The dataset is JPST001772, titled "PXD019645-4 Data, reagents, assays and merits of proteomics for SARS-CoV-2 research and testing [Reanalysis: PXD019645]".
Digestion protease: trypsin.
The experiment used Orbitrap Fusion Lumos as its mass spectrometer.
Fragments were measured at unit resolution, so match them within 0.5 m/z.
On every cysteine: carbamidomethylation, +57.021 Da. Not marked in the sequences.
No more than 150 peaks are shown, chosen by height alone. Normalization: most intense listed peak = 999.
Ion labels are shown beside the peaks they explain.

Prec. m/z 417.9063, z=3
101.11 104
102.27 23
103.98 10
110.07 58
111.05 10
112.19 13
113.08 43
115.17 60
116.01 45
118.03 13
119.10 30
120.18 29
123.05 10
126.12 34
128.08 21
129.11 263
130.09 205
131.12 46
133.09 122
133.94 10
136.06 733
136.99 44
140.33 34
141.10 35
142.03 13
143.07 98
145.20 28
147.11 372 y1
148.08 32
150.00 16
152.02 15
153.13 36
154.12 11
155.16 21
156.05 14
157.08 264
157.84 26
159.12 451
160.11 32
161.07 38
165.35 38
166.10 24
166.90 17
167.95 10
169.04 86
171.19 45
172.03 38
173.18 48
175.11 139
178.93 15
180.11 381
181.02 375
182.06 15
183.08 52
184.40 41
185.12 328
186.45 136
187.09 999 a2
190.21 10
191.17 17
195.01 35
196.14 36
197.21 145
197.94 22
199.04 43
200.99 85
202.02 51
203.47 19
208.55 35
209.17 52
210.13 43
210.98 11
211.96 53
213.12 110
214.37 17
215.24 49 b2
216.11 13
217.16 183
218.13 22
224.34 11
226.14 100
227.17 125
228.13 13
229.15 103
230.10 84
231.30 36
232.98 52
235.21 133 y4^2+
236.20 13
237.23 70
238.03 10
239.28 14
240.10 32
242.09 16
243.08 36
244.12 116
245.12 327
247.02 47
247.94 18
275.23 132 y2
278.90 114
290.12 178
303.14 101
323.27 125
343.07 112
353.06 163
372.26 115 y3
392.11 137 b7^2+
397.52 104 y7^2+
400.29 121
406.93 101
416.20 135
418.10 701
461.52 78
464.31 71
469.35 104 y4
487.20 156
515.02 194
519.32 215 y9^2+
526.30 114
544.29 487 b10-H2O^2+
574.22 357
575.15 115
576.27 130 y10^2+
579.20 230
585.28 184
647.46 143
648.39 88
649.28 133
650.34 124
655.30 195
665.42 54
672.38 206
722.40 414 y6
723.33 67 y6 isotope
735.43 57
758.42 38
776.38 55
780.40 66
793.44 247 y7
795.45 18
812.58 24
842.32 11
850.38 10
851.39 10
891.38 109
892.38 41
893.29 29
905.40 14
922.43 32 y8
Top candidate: TLDEAPRPPKK, secure
Mods: none; Formula: C55H94N16O17; Calculated mass: 1250.6983 Da; Precursor error: -1.0 ppm; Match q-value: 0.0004; Precursor neutral mass: 1250.697 Da; Order not shown by the fragments: P6-R7